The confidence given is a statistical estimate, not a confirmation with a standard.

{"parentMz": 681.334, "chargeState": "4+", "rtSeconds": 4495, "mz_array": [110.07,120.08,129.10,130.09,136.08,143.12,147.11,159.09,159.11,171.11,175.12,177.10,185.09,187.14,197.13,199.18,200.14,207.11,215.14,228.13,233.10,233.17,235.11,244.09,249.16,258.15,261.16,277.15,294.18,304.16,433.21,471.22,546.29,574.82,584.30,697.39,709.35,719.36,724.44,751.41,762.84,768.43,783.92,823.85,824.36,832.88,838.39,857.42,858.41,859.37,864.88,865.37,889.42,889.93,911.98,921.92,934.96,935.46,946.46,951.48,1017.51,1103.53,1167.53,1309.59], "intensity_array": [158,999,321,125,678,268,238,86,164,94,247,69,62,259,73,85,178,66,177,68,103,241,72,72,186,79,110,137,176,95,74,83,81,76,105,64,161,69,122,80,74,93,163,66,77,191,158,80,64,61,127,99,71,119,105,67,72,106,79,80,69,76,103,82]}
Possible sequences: {"NLQDIIAILGM(+15.99)DELSEDDKM(+15.99)TVAR": "probable"}
Theoretical neutral mass: 2721.3201 Da; Share of listed intensity explained: 17%; Bonds covered: 9 of 23; Observed mass: 2721.307 Da
Ions assigned:
175.12,y1
832.88,y15-64(2+)
200.14,a2
864.88,y15(2+)
584.30,b5
1167.53,y10
768.43,b7
471.22,b4
751.41,b7-17
1103.53,y10-64
762.84,y13(2+)
228.13,b2
697.39,b6
Probable co-eluting peptide: ITLYLKDDQLEYLEER (3+, m/z 681.02): b2 215.14, y2 304.16, y3 433.21, y5 709.35, y6 838.39, y7 951.48, y10 1309.59

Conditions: The proteins were cleaved with trypsin. The fragmentation method was HCD.